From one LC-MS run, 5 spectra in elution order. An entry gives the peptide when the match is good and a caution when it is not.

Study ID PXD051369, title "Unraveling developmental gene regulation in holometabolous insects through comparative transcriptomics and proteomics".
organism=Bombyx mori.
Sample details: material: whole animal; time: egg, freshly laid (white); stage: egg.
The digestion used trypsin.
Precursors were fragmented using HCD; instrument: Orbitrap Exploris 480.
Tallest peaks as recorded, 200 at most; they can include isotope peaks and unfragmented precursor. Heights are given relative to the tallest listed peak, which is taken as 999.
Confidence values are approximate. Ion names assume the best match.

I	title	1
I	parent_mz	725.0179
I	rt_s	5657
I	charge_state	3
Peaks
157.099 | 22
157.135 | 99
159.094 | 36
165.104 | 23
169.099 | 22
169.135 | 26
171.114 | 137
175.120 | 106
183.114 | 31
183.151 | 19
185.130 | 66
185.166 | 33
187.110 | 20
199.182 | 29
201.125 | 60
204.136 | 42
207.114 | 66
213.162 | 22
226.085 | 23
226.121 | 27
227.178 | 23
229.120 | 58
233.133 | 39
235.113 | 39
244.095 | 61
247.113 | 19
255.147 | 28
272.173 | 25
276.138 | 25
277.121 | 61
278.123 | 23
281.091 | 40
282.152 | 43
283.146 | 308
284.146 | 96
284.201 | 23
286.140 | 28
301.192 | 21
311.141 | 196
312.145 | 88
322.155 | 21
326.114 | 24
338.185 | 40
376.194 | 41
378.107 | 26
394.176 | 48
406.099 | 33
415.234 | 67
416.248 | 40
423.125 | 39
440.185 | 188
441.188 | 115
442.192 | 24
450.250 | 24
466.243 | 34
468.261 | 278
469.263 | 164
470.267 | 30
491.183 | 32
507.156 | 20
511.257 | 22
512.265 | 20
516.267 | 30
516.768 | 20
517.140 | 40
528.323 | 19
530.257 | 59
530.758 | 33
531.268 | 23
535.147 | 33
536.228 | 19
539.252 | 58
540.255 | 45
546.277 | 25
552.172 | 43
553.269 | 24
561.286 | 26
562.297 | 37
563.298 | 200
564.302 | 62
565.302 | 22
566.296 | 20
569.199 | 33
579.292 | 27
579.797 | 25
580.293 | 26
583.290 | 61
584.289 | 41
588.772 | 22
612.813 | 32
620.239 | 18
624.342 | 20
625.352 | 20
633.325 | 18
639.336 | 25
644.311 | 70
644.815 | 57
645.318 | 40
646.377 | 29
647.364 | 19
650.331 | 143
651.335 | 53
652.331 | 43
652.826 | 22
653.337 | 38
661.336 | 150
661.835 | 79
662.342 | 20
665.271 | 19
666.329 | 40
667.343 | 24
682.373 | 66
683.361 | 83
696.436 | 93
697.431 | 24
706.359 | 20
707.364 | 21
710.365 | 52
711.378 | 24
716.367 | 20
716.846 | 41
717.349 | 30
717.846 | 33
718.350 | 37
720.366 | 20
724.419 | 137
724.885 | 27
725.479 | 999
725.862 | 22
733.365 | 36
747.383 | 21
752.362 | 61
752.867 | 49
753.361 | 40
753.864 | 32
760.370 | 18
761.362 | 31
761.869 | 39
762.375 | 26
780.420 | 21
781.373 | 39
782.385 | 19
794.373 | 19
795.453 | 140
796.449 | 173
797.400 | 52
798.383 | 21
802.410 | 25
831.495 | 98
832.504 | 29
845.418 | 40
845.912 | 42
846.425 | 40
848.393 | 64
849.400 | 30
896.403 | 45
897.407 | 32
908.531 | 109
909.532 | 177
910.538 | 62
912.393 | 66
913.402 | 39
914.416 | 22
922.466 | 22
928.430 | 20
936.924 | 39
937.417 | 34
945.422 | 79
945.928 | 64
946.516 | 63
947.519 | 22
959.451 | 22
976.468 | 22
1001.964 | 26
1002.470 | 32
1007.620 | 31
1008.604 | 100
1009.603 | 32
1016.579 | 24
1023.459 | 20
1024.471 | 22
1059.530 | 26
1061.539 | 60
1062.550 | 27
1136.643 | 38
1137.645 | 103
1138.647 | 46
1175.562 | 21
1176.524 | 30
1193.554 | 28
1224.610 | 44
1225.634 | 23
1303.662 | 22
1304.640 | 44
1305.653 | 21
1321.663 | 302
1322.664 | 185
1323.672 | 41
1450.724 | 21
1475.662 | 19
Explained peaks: 1321.66 -> y11 | 1322.66 -> y11 13C | 661.34 -> y11++ | 171.11 -> b2 | 831.50 -> y7 | 945.42 -> y17++ | 661.84 -> y11++ 13C | 415.23 -> y4 | 945.93 -> y17++ 13C | 946.52 -> y8 | 1061.54 -> y9 | 1224.61 -> y10 | 1304.64 -> y11-NH3 | 204.14 -> y2 | 1323.67 -> y11 13C2 | 716.85 -> y12++ | 416.25 -> y7++ | 936.92 -> y17-NH3++ | 718.35 -> y12++ 13C3 | 937.42 -> y17-NH3++ 13C | 717.85 -> y12++ 13C2 | 612.81 -> y10++ | 1002.47 -> y18++ 13C | 717.35 -> y12++ 13C | 832.50 -> y7 13C | 1062.55 -> y9 13C | 1001.96 -> y18++ | 284.20 -> b3 | 531.27 -> y9++ | 947.52 -> y8 13C | 976.47 -> b18-H2O++ | 1303.66 -> y11-H2O | 1305.65 -> y11-NH3 13C | 928.43 -> b17++ | 662.34 -> y11++ 13C2 | 187.11 -> y2-NH3 | 528.32 -> y5
Putative peptide: GLLGDGNNE[Dehydrated]PYDDFRLPNGK
Est. probability: 55%
Could also be: GLLGD[Dehydrated]GNNEPYDDFRLPNGK, 35%

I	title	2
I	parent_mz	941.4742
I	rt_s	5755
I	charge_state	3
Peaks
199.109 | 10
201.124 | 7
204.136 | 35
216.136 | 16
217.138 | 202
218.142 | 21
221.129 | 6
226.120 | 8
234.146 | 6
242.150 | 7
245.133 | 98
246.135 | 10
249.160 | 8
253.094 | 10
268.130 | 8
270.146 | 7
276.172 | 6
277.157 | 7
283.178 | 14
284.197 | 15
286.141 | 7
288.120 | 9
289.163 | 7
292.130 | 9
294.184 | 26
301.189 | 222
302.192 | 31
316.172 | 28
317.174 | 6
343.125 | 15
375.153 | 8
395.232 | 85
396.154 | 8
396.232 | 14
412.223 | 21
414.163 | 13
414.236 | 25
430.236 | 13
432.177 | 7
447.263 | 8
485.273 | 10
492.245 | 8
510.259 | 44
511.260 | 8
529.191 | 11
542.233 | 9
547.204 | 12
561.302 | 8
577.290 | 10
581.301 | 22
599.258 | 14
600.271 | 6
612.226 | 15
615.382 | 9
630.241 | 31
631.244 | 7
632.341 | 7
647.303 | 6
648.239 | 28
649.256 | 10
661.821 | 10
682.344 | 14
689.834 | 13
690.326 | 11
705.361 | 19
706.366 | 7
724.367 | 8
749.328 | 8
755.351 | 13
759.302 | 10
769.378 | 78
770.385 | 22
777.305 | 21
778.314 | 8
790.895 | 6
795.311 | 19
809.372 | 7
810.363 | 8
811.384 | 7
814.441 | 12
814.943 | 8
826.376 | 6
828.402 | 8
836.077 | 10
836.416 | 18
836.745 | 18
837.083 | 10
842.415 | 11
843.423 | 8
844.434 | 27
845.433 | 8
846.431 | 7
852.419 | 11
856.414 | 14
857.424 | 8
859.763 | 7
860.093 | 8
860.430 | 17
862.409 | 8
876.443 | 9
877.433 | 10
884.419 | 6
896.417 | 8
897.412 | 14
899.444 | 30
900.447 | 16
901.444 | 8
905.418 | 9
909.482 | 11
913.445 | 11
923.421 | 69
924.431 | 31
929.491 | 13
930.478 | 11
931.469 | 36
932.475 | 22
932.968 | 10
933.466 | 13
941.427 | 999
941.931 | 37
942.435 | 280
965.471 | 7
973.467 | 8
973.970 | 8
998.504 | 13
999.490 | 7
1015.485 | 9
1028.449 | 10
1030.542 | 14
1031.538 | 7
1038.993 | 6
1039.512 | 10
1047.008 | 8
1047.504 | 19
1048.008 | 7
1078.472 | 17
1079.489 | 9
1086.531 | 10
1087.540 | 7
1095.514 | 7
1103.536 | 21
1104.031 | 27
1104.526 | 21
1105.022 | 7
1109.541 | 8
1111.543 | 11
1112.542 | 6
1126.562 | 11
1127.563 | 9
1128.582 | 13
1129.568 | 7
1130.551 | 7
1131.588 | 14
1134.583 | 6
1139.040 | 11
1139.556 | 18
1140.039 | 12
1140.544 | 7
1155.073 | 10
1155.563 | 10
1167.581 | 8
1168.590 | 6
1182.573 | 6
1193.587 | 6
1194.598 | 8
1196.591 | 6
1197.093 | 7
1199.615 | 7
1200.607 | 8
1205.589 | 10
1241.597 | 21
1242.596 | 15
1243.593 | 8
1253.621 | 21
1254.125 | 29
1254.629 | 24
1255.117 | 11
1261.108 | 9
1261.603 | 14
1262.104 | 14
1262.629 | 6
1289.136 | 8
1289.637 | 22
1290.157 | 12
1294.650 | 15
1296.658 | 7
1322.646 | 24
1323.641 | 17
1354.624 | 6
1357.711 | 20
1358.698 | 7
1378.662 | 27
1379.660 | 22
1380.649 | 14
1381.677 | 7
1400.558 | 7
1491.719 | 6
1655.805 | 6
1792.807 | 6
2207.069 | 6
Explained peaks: 301.19 -> y3 | 217.14 -> a2 | 245.13 -> b2 | 204.14 -> y2 | 302.19 -> y3 13C | 899.44 -> y9 | 1254.13 -> y22++ 13C | 316.17 -> b3 | 1378.66 -> y13 | 414.24 -> int PTSK | 1254.63 -> y22++ 13C2 | 1379.66 -> y13 13C | 1289.64 -> y23++ 13C | 412.22 -> y4-H2O | 1253.62 -> y22++ | 1241.60 -> y12 | 218.14 -> a2 13C | 1047.50 -> y18++ 13C | 705.36 -> y7 | 836.42 -> y22+++ 13C | 836.75 -> y22+++ 13C2 | 860.43 -> y23+++ 13C2 | 900.45 -> y9 13C | 1242.60 -> y12 13C | 283.18 -> y3-H2O | 1262.10 -> b22++ 13C2 | 1261.60 -> b22++ 13C | 430.24 -> y4 | 998.50 -> y10 | 689.83 -> y13++ | 842.42 -> y8 | 1126.56 -> y11 | 246.14 -> b2 13C | 836.08 -> y22+++ | 837.08 -> y22+++ 13C3 | 1261.11 -> b22++ | 1127.56 -> y11 13C | 860.09 -> y23+++ 13C | 901.44 -> y9 13C2 | 843.42 -> y8 13C | 1289.14 -> y23++ | 973.97 -> y17++ 13C | 1167.58 -> b10 | 973.47 -> y17++ | 1047.01 -> y18++ | 1109.54 -> y11-NH3 | 268.13 -> int PTS-H2O | 1243.59 -> y12 13C2 | 724.37 -> int PTSKFY | 706.37 -> y7 13C | 270.15 -> int APT | 859.76 -> y23+++ | 286.14 -> int PTS | 1048.01 -> y18++ 13C2 | 1197.09 -> b21++ 13C | 790.90 -> b13++ | 1168.59 -> b10 13C | 317.17 -> b3 13C | 1196.59 -> b21++
Putative peptide: MIAPTSKFYQYIHDQVGHGAFEPGK selected as M+1
Est. probability: 99%
PTMs: none | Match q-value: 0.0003 | Residues the ladder does not order: M1-I2, P4-K7, Y9-Q10, Y11-I12, G19-F21, G24-K25

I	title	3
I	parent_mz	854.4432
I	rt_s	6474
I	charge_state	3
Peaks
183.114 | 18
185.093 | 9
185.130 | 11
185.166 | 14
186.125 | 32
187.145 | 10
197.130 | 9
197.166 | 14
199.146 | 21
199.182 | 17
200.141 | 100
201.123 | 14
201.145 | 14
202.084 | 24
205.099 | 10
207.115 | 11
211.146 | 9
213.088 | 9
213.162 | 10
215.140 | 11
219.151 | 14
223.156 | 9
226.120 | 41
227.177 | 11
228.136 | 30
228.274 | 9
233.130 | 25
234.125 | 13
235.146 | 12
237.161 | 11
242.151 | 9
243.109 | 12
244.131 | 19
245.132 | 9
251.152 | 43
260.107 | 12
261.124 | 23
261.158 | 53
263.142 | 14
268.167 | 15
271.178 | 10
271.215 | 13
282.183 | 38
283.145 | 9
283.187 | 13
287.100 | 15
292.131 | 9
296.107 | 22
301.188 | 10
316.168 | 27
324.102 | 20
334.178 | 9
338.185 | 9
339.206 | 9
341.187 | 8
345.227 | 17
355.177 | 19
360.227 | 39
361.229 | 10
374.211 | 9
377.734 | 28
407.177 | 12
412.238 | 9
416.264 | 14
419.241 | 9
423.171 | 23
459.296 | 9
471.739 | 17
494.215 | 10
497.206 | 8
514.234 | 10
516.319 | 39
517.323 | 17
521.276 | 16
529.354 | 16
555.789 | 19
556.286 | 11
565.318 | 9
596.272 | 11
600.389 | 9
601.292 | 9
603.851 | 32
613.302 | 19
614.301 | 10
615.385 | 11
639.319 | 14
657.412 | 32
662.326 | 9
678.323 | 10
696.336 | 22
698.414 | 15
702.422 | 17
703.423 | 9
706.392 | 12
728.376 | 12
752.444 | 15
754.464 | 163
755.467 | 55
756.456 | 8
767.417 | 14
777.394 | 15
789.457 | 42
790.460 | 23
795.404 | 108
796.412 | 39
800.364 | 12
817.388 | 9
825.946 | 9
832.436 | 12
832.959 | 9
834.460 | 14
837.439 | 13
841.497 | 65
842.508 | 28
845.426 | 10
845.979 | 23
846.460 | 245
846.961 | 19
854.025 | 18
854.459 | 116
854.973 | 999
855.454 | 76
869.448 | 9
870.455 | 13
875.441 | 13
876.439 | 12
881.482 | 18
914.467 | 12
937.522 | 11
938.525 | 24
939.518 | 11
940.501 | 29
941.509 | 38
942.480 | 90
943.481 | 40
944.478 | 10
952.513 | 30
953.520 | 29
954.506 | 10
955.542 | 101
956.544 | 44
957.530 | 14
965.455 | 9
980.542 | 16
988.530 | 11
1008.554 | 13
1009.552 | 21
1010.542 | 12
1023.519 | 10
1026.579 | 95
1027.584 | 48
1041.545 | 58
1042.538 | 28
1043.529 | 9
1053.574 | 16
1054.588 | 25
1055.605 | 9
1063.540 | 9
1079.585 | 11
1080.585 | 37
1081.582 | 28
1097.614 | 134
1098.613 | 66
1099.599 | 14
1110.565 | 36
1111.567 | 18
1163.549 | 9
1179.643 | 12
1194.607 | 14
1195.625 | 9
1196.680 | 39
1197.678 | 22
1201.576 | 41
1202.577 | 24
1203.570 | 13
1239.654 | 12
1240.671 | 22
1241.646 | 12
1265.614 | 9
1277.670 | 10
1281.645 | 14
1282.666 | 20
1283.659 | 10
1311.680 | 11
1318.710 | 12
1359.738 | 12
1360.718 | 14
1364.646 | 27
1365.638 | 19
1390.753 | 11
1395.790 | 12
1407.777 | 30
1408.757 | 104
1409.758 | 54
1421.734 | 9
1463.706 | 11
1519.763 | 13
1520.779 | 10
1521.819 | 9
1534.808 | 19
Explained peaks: 754.46 -> y8 | 1097.61 -> y12 | 795.40 -> b8 | 955.54 -> y10 | 1026.58 -> y11 | 942.48 -> b9 | 1098.61 -> y12 13C | 841.50 -> y9 | 1041.55 -> b10 | 755.47 -> y8 13C | 1027.58 -> y11 13C | 956.54 -> y10 13C | 251.15 -> b2 | 1201.58 -> b11 | 226.12 -> int PGA | 943.48 -> b9 13C | 796.41 -> b8 13C | 1196.68 -> y13 | 1080.59 -> y12-NH3 | 657.41 -> y7 | 952.51 -> y19-H2O++ | 377.73 -> y8++ | 842.51 -> y9 13C | 1081.58 -> y12-NH3 13C | 1364.65 -> b12 | 202.08 -> int NS | 938.53 -> y10-NH3 | 1202.58 -> b11 13C | 423.17 -> int VC[Carbamidomethyl]Y | 696.34 -> b7 | 1197.68 -> y13 13C | 296.11 -> int C[Carbamidomethyl]Y-CO | 1009.55 -> y11-NH3 | 324.10 -> int C[Carbamidomethyl]Y | 1365.64 -> b12 13C | 244.13 -> int SGV | 471.74 -> b9++ | 345.23 -> y3 | 521.28 -> b10++ | 529.35 -> y5 | 777.39 -> b8-H2O | 639.32 -> b6 | 263.14 -> int YV | 416.26 -> y4 | 1519.76 -> y15 | 1203.57 -> b11 13C2 | 1008.55 -> y11-H2O | 1359.74 -> y14 | 260.11 -> int VC[Carbamidomethyl] | 1179.64 -> y13-NH3 | 235.15 -> int YV-CO | 407.18 -> int FVC[Carbamidomethyl] | 185.13 -> int AL | 937.52 -> y10-H2O | 1463.71 -> b13 | 678.32 -> b7-H2O | 944.48 -> b9 13C2 | 1520.78 -> y15 13C | 1023.52 -> b10-H2O | 271.18 -> y2-NH3 | 185.09 -> int SP | 334.18 -> int YVA | 223.16 -> a2 | 600.39 -> y6 | 601.29 -> b11++ | 419.24 -> b4-H2O | 242.15 -> int VAA | 339.21 -> int PGAL | 338.19 -> b3
Putative peptide: LHSVDSGVFVC[Carbamidomethyl]YVAANSPGALAGLR selected as M+1
Est. probability: 99%
PTMs: carbamidomethylation on C11 | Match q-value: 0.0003 | Residues the ladder does not order: L1-H2, V4-S6, G23-R25

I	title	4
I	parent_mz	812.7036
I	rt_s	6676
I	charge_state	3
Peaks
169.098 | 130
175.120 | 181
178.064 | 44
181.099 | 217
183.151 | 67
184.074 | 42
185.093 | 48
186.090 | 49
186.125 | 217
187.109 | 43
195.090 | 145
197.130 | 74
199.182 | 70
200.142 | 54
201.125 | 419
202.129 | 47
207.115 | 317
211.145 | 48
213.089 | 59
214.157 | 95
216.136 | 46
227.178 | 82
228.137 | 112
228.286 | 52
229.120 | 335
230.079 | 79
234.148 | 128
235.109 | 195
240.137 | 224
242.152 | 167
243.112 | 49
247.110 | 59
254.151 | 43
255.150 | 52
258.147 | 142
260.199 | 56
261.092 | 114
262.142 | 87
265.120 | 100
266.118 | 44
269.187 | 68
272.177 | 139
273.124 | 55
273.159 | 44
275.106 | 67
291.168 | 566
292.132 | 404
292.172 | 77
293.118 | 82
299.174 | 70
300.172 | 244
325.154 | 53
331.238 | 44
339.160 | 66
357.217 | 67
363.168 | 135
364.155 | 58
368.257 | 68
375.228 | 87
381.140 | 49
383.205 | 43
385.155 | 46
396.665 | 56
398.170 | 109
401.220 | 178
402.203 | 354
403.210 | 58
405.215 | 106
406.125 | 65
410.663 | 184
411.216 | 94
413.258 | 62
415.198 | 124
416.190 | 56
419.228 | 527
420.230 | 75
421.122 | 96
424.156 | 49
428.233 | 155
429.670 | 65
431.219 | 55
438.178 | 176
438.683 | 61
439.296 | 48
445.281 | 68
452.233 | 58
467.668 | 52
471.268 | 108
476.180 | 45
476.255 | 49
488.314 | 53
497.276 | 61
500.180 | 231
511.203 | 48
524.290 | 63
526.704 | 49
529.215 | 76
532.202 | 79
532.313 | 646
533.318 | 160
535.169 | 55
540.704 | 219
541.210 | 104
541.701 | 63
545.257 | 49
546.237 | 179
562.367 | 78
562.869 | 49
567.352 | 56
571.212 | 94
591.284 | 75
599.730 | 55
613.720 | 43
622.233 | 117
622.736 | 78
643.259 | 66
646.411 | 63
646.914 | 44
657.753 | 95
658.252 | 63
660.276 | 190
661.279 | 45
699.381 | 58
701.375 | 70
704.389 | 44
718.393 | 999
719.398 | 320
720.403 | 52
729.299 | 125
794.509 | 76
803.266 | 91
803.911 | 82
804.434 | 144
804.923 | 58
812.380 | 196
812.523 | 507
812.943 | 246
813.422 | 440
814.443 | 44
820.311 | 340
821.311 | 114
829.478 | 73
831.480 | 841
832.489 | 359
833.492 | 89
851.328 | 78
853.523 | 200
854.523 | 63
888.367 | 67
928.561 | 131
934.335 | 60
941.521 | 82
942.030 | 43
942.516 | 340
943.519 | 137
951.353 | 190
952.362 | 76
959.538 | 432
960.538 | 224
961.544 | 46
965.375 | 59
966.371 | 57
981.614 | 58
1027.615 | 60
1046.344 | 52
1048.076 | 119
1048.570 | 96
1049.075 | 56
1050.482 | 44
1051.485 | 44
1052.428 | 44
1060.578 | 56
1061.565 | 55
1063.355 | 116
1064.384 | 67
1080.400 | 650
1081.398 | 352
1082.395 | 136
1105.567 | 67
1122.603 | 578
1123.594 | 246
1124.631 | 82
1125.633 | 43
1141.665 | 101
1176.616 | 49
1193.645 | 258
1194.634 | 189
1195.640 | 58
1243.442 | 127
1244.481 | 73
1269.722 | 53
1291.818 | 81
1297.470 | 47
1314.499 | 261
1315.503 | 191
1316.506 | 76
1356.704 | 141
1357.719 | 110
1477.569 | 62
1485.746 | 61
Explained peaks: 718.39 -> y6 | 831.48 -> y7 | 1080.40 -> b8 | 532.31 -> y5 | 1122.60 -> y9 | 291.17 -> y3 | 419.23 -> y4 | 959.54 -> y8 | 292.13 -> int YQ | 832.49 -> y7 13C | 402.20 -> y4-NH3 | 1081.40 -> b8 13C | 820.31 -> b6 | 942.52 -> y8-NH3 | 719.40 -> y6 13C | 207.12 -> int YA-CO | 1314.50 -> b10 | 1193.65 -> y10 | 300.17 -> int LW | 960.54 -> y8 13C | 540.70 -> b8++ | 235.11 -> int YA | 1315.50 -> b10 13C | 951.35 -> b7 | 660.28 -> b5 | 410.66 -> b6++ | 546.24 -> b4 | 401.22 -> y4-H2O | 242.15 -> int QL | 533.32 -> y5 13C | 428.23 -> int QLW | 258.15 -> y5-NH3++ | 1356.70 -> y11 | 272.18 -> int LW-CO | 943.52 -> y8-NH3 13C | 1082.40 -> b8 13C2 | 363.17 -> int AYQ | 234.15 -> y2 | 415.20 -> b3 | 622.23 -> b9++ | 821.31 -> b6 13C | 261.09 -> int ME | 1357.72 -> y11 13C | 398.17 -> b3-NH3 | 471.27 -> y8-H2O++ | 405.22 -> int YQL | 541.21 -> b8++ 13C | 421.12 -> int C[Carbamidomethyl]ME | 214.16 -> int QL-CO | 657.75 -> b10++ | 833.49 -> y7 13C2 | 941.52 -> y8-H2O | 622.74 -> b9++ 13C | 292.17 -> y3 13C | 529.22 -> b4-NH3 | 952.36 -> b7 13C | 1316.51 -> b10 13C2 | 420.23 -> y4 13C | 299.17 -> int LQG | 701.38 -> y6-NH3 | 1105.57 -> y9-NH3 | 643.26 -> b5-NH3 | 406.13 -> int MNC[Carbamidomethyl] | 658.25 -> b10++ 13C | 413.26 -> int LWL | 1477.57 -> b11 | 1485.75 -> y12 | 934.34 -> b7-NH3 | 403.21 -> y4-NH3 13C | 364.16 -> int EYA | 273.12 -> int QGS | 535.17 -> int NC[Carbamidomethyl]ME | 720.40 -> y6 13C2 | 467.67 -> b7-NH3++ | 424.16 -> int MEY | 476.26 -> int AYQL | 1176.62 -> y10-NH3 | 186.09 -> int QG | 1297.47 -> b10-NH3 | 216.14 -> y2-H2O | 961.54 -> y8 13C2 | 661.28 -> b5 13C | 476.18 -> b7++ | 814.44 -> y7-NH3 | 273.16 -> y3-H2O | 613.72 -> b9-NH3++
Putative peptide: NNK[Carboxymethyl]MNC[Carbamidomethyl]MEYAYQLWLQGSK
Est. probability: 70%

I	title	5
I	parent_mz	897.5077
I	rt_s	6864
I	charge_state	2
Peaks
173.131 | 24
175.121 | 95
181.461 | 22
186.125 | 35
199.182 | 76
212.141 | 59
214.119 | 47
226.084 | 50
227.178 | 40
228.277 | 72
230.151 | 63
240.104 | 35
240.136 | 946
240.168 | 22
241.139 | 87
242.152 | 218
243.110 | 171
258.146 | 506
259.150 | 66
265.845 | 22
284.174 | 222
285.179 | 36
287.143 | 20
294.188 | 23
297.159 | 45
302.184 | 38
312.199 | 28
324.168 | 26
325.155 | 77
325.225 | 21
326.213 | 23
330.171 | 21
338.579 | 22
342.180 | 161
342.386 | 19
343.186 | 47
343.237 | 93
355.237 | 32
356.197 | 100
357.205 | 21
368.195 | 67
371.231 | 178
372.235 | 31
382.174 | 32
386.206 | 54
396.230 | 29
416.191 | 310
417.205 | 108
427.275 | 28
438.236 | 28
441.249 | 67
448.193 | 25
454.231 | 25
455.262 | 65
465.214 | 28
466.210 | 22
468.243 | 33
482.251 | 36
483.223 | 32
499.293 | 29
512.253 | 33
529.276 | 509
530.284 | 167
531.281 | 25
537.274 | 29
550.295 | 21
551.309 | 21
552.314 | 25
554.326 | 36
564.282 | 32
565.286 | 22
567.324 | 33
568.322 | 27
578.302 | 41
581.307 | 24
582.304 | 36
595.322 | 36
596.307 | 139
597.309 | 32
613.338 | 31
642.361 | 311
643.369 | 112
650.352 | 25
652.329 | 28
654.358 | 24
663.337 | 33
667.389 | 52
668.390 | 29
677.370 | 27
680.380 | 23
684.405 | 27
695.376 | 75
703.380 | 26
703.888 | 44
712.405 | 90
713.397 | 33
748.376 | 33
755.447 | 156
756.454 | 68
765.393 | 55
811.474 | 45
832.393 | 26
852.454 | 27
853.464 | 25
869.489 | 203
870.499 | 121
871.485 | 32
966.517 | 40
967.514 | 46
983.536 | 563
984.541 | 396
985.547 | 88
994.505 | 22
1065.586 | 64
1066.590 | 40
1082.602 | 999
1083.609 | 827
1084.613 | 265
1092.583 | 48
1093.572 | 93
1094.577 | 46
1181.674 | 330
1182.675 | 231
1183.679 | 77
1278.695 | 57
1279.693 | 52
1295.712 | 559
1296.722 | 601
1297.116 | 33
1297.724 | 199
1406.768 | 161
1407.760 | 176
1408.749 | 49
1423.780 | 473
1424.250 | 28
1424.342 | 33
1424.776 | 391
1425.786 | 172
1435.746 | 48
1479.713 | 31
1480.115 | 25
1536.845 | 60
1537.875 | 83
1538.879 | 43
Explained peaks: 1082.60 -> y10 | 240.14 -> b3-H2O | 1083.61 -> y10 13C | 1296.72 -> y12 13C | 983.54 -> y9 | 1295.71 -> y12 | 529.28 -> y5 | 258.15 -> b3 | 1423.78 -> y13 | 984.54 -> y9 13C | 1424.78 -> y13 13C | 1181.67 -> y11 | 642.36 -> y6 | 416.19 -> y4 | 1084.61 -> y10 13C2 | 1182.68 -> y11 13C | 242.15 -> int IQ | 869.49 -> y8 | 1297.72 -> y12 13C2 | 371.23 -> b4 | 1425.79 -> y13 13C2 | 243.11 -> int QN | 530.28 -> y5 13C | 342.18 -> int QNV | 755.45 -> y7 | 596.31 -> b6-NH3 | 870.50 -> y8 13C | 643.37 -> y6 13C | 356.20 -> int IQN | 175.12 -> y1 | 343.24 -> a4 | 712.41 -> b7 | 985.55 -> y9 13C2 | 241.14 -> b3-H2O 13C | 1183.68 -> y11 13C2 | 199.18 -> int II-CO | 695.38 -> b7-NH3 | 756.45 -> y7 13C | 441.25 -> int QNVV | 259.15 -> b3 13C | 455.26 -> int IQNV | 1065.59 -> y10-NH3 | 230.15 -> a3 | 1278.70 -> y12-NH3 | 1279.69 -> y12-NH3 13C | 214.12 -> int NV | 343.19 -> int QNV 13C | 811.47 -> b8 | 703.89 -> y13-H2O++ 13C | 227.18 -> int II | 1066.59 -> y10-NH3 13C | 595.32 -> b6-H2O | 186.13 -> int NV-CO | 512.25 -> y5-NH3 | 355.24 -> int IIQ | 597.31 -> b6-NH3 13C | 613.34 -> b6 | 372.24 -> b4 13C | 499.29 -> b5 | 684.41 -> a7 | 703.38 -> y13-H2O++
Putative peptide: GSIIQNVVNNLIID[Dehydrated]GSR
Est. probability: 55%
Could also be: GSIIQNVVNNLIIDGS[Dehydrated]R, 30%